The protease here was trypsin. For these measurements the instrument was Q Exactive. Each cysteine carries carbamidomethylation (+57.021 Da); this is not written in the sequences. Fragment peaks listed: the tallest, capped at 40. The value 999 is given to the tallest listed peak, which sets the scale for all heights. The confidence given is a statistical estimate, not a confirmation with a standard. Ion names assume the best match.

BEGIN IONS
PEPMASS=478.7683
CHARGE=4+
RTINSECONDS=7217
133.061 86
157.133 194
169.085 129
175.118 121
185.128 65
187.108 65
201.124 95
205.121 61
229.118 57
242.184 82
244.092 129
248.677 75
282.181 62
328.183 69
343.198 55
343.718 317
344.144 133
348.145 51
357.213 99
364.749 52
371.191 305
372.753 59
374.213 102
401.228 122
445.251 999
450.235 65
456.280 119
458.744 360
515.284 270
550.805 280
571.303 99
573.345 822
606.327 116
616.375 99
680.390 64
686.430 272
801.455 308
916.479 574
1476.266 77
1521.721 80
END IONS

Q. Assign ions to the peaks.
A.
y1 175.118
y3 374.213
y4 445.251
y5 573.345
y6 686.430
y6++ 343.718
y7 801.455
y7++ 401.228
y8 916.479
y8++ 458.744
y9++ 515.284
y10++ 550.805
b2 242.184
b3 357.213
b4 456.280
y8-NH3++ 450.235
y11-NH3++ 606.327
int(AI-CO) 157.133
int(AI) 185.128
int(ID-CO) 201.124
int(ID) 229.118
int(DQ) 244.092
int(DVI) 328.183
int(KDV) 343.198
int(IDD) 344.144

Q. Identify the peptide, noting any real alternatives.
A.
- IKDVIDQAIDDLKAQAR | 99%

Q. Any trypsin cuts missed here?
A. The peptide has 2, after K2 and K13.